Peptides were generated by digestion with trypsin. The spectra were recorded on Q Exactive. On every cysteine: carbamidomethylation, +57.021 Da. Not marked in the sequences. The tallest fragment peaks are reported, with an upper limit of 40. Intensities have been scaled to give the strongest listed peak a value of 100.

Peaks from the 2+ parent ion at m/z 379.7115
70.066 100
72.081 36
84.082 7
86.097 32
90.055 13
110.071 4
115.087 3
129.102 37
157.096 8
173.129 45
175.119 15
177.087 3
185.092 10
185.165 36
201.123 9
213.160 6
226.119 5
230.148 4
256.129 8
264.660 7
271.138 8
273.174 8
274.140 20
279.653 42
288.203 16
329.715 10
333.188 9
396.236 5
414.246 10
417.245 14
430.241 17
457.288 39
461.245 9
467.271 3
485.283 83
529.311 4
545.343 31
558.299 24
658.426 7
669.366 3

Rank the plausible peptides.
RAVSAPSA
Probability: 0.99

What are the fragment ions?
70.066 = imm(P) | 485.283 = b5 | 457.288 = a5 | 72.081 = imm(V) | 274.140 = y3 | 90.055 = y1 | 414.246 = b4 | 256.129 = y3-H2O | 396.236 = b4-H2O | 467.271 = b5-H2O | 177.087 = y2 | 669.366 = b7